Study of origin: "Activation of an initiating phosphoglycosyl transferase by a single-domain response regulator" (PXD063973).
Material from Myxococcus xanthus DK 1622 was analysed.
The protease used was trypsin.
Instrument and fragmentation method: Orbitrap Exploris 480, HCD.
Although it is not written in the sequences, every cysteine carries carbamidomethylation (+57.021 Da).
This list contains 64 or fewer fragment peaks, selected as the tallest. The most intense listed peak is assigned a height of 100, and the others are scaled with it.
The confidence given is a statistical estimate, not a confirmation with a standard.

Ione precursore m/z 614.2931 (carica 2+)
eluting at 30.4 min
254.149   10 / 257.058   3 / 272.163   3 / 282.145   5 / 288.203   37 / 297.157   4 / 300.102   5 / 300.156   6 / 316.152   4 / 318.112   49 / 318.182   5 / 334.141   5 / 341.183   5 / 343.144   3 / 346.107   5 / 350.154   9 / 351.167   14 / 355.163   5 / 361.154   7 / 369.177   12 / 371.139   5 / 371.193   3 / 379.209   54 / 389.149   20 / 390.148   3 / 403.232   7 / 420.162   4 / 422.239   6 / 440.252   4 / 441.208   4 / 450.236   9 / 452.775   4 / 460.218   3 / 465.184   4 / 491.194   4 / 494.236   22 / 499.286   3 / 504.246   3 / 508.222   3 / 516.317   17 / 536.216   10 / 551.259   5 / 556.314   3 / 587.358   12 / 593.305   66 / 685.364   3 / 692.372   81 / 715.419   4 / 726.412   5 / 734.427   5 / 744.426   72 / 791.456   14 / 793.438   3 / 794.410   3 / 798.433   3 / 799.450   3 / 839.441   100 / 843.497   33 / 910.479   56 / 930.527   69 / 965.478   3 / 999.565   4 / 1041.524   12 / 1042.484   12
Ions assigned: 297.157 = y5++, 300.102 = b3-H2O, 318.112 = b3, 318.182 = int. AFV, 350.154 = int. MAF, 361.154 = a4, 371.139 = b4-H2O, 371.193 = int. VVDG, 379.209 = y3, 389.149 = b4, 465.184 = int. DMAF, 494.236 = y4, 508.222 = a5, 536.216 = b5, 593.305 = y5, 692.372 = y6, 839.441 = y7, 910.479 = y8, 1041.524 = y9
Peptide call: ADMAFVVDGFR, firm
PTMs: none
Cleavages seen: 7 of 10
From protein: Beta-ketoacyl-acyl carrier protein synthase (MXAN_7353, Q1CVW2)
Location: 252-262
Neutral mass: 1226.572 Da
Specificity: one end was not made by the enzyme